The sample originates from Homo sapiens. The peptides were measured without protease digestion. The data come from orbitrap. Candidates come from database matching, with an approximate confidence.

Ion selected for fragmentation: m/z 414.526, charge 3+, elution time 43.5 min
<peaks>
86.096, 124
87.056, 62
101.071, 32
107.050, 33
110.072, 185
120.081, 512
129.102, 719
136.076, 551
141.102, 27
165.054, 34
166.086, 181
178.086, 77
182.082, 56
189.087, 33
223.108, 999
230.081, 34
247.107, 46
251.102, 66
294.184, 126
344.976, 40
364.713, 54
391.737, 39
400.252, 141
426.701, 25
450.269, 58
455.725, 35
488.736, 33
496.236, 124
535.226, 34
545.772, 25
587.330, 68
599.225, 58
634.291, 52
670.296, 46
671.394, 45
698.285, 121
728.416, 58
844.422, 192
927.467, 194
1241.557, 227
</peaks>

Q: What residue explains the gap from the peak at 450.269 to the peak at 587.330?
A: Gap: 137.061 | Match: histidine (H) | Residue mass: 137.059

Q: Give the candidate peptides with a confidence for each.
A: SYM[Oxidation]EQHGVKF, high

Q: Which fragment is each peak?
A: 166.086 y1, 294.184 y2, 450.269 y4, 587.330 y5, 844.422 y7, 496.236 y8(2+), 251.102 b2, 927.467 y8-CH4SO, 223.108 a2, 1241.557 prec, 101.071 imm Q, 110.072 imm H, 120.081 imm F, 136.076 imm Y

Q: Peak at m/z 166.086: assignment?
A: The annotation at m/z 166.086 is y1, which stands for the last residue (F), charge 1+.

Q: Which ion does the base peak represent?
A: m/z 223.108 is a2: the first 2 residues (SY), charge 1+, minus CO.

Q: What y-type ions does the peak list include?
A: y1, y2, y4, y5, y7 and y8.

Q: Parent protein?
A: Thioredoxin reductase 3 (TXNRD3, Q86VQ6), residues 382 to 391.